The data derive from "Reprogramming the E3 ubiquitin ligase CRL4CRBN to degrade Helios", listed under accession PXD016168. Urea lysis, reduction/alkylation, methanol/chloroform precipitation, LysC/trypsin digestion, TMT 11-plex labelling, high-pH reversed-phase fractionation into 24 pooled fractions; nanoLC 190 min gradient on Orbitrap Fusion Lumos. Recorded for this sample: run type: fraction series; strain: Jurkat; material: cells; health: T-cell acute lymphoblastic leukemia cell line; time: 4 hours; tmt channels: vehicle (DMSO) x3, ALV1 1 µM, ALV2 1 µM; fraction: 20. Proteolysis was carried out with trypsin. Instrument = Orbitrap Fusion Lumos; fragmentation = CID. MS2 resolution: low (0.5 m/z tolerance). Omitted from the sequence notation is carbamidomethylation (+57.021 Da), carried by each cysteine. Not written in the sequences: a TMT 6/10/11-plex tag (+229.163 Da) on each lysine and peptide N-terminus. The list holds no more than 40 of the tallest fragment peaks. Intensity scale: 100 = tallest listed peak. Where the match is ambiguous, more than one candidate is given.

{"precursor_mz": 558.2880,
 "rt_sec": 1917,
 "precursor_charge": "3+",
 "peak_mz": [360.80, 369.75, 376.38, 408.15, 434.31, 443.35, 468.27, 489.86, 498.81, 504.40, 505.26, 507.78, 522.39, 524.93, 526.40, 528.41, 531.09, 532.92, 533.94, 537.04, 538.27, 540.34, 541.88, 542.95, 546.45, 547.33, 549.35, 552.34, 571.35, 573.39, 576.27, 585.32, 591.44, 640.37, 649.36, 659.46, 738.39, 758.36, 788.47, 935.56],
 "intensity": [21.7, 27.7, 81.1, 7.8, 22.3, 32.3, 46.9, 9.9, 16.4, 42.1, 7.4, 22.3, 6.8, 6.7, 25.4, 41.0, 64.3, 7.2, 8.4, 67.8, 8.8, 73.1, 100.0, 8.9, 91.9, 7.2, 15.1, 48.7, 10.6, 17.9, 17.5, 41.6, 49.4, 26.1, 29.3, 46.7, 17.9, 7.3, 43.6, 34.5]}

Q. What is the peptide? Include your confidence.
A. QAVMEM[+15.9949]M[+15.9949]SQK (0.99)

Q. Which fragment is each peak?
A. 369.75 is y4^2; 376.38 is y1; 434.31 is y5-H2O^2; 443.35 is y5^2; 468.27 is b6^2; 498.81 is y6-H2O^2; 504.40 is y2; 505.26 is y2 isotope; 507.78 is y6^2; 528.41 is b3; 532.92 is b7-H2O^2; 541.88 is b7^2; 552.34 is precursor-H2O^3; 573.39 is y7^2 or y3-H2O; 576.27 is b8-H2O^2; 585.32 is b8^2; 591.44 is y3; 640.37 is b9-H2O^2; 649.36 is b9^2 or y9-H2O^2; 659.46 is b4; 738.39 is y4; 788.47 is b5; 935.56 is b6

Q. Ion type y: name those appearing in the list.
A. y1, y2, y3, y4, y5 and y6.

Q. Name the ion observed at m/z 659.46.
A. The ion observed at m/z 659.46 is b4. It represents the first 4 residues (QAVM), charge 1+.

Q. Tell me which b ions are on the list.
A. b3, b4, b5, b6, b7 and b8.

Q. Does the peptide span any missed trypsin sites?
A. None present.